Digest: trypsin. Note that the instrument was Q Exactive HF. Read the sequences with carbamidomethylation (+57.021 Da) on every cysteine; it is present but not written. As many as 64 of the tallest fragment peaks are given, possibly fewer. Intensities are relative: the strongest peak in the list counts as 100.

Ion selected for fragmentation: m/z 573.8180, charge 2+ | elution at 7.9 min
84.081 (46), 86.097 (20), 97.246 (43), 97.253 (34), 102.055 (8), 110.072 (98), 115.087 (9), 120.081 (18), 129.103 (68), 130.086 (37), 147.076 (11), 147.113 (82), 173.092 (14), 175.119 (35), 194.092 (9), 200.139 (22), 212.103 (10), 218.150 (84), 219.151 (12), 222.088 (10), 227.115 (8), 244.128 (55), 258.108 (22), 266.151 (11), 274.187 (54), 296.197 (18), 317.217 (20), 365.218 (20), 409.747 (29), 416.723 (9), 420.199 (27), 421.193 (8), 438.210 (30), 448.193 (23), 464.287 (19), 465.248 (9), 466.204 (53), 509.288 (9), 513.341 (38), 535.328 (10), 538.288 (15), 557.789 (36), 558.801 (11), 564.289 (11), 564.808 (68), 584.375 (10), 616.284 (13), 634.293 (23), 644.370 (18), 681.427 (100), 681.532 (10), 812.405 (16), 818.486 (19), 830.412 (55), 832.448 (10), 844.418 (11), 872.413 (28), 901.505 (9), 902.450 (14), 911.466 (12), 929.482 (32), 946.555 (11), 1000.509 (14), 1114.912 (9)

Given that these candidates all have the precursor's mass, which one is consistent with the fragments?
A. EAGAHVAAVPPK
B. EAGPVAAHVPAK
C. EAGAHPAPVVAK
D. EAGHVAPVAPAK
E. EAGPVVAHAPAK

The answer is EAGAHPAPVVAK, option C.

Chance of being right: 0.99
Peak annotations: [(681.427, "y7"), (110.072, "imm(H)"), (218.150, "y2"), (147.113, "y1"), (564.808, "prec-H2O^2+"), (129.103, "y1-H2O"), (830.412, "b9"), (466.204, "b5"), (84.081, "imm(K-NH3)"), (513.341, "y5"), (130.086, "y1-NH3"), (929.482, "b10"), (438.210, "a5"), (409.747, "y8^2+"), (448.193, "b5-H2O"), (634.293, "b7"), (258.108, "b3"), (200.139, "y2-H2O"), (317.217, "y3"), (365.218, "PAPV internal"), (818.486, "y8"), (464.287, "PAPVV internal"), (296.197, "PVV internal"), (812.405, "b9-H2O"), (1000.509, "b11"), (173.092, "a2"), (616.284, "b7-H2O"), (219.151, "y2 isotope"), (911.466, "b10-H2O"), (946.555, "y10"), (266.151, "PAP internal"), (584.375, "y6"), (465.248, "b10^2+"), (509.288, "y11^2+"), (102.055, "a1")]